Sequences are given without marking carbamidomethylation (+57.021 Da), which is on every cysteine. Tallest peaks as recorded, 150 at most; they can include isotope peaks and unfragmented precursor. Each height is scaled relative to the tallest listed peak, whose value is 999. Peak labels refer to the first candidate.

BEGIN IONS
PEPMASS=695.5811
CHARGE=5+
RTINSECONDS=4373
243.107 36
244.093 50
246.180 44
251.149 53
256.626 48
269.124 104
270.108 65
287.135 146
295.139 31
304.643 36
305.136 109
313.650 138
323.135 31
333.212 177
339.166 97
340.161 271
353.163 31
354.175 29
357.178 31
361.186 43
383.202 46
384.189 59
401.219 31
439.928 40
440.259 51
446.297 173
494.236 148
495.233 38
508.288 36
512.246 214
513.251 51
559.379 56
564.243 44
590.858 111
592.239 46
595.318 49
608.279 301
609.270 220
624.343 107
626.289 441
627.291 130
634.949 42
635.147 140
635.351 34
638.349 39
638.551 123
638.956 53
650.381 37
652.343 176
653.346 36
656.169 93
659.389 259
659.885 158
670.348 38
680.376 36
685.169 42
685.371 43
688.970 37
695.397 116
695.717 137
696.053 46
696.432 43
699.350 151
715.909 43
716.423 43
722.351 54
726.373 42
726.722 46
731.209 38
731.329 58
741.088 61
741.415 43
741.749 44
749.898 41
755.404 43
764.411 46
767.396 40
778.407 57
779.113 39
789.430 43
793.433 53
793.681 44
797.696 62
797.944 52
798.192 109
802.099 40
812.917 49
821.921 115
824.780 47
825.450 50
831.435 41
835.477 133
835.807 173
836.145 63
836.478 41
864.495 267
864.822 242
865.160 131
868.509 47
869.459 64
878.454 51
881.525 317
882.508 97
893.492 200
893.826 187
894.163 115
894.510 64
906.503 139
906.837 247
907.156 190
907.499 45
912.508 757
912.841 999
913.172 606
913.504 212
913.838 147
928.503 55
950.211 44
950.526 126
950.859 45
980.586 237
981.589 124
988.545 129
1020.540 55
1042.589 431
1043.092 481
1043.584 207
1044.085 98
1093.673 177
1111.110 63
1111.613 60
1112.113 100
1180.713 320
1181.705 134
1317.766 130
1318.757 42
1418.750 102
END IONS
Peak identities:
mz,ion
243.107,internal-QN
246.180,y2
251.149,internal-LH
269.124,b3-H2O
270.108,b3-NH3
287.135,b3
333.212,y3
340.161,internal-PQN
384.189,b4
439.928,y12³⁺
440.259,y12³⁺ iso1
446.297,y4
494.236,b5-H2O
512.246,b5
513.251,b5 iso1
559.379,y5
590.858,y11²⁺
608.279,b6-H2O
609.270,b6-NH3
626.289,b6
627.291,b6 iso1
650.381,y12-H2O²⁺
659.389,y12²⁺
659.885,y12²⁺ iso1
722.351,b7-NH3
741.088,y20³⁺
835.477,y23³⁺
835.807,y23³⁺ iso1
836.145,y23³⁺ iso2
836.478,y23³⁺ iso3
881.525,y8
893.492,y25³⁺
893.826,y25³⁺ iso1
894.163,y25³⁺ iso2
912.508,y26³⁺
912.841,y26³⁺ iso1
913.172,y26³⁺ iso2
913.504,y26³⁺ iso3
950.211,y27³⁺
980.586,y9
981.589,y9 iso1
1042.589,y19²⁺
1043.092,y19²⁺ iso1
1093.673,y10
1111.110,y20²⁺
1111.613,y20²⁺ iso1
1112.113,y20²⁺ iso2
1180.713,y11
1317.766,y12
Peptide matches:
* QASPQNLGSSGLLHPQMSPLLHSLVGQHILSVK | 0.99
Modified residues: none; Error: +2.3 ppm; Share of listed intensity explained: 59%; Backbone bonds with an ion: 18 of 32; Measured neutral mass: 3472.869 Da

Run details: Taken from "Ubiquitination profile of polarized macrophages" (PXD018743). The sample under study is from Mus musculus. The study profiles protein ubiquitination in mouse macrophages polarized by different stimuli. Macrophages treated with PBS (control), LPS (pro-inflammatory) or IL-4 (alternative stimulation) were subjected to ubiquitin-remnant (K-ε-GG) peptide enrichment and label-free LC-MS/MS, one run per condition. Sample details: material: macrophages; treatment: lipopolysaccharide; extract: K-ε-GG ubiquitin remnant peptide enrichment. The digest was prepared with trypsin. Acquired on Q Exactive with HCD.